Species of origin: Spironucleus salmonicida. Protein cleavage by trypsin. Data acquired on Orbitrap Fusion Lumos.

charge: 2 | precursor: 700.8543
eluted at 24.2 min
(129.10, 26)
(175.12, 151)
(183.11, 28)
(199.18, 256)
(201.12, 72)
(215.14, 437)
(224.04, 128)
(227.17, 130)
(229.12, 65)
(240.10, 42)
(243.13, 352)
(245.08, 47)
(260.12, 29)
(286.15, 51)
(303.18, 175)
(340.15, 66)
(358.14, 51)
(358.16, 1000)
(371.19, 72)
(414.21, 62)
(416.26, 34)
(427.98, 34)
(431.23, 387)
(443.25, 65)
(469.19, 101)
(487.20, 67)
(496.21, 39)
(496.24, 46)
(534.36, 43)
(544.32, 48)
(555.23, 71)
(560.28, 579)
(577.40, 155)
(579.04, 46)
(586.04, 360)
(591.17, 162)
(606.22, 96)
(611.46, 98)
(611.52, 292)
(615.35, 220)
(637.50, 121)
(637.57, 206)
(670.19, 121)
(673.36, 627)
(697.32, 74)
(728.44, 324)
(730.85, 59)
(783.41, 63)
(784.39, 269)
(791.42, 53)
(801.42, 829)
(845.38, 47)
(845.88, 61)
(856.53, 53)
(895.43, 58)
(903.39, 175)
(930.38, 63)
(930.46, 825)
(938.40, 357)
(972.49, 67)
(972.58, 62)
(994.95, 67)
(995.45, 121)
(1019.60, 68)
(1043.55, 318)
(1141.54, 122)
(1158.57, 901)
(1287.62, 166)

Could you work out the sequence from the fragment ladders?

A neutral mass of 1399.694 Da follows from the precursor at m/z 700.8543 with charge 2+.

y series (read from the C-terminus; start 19.018, water plus a proton):
y1 175.12: +156.10 = R
y2 303.18: +128.06 = Q
y3 431.23: +128.05 = Q
y4 560.28: +129.05 = E
y5 673.36: +113.08 = L/I
y6 801.42: +128.06 = Q
y7 930.46: +129.04 = E
y8 1043.55: +113.09 = L/I
y9 1158.57: +115.02 = D
y10 1287.62: +129.05 = E
Subtracting the last y ion from MH+: 113.08 = L/I

b-ion series, N-terminus onward, starting at 1.007 (a proton):
b2 243.13: +242.12 = possibly E + L/I, or K + N
b3 358.16: +115.03 = D

The peptide matched here is IEDLEQLEQQR; its mass is calculated as 1399.694 Da. The masses do not tell L from I, so that choice is not read from the ladders.

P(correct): 99%
Peak assignments:
ion	m/z
y1	175.12
int DL-28	201.12
a2	215.14
int DL	229.12
b2	243.13
int ED	245.08
y2-17	286.15
y2	303.18
b3-18	340.15
b3	358.16
int LEQ	371.19
y3-17	414.21
y3	431.23
int EDLE	487.20
y4	560.28
y5	673.36
y6-18	783.41
y6-17	784.39
y6	801.42
y7	930.46
y8	1043.55
y9-17	1141.54
y9	1158.57
y10	1287.62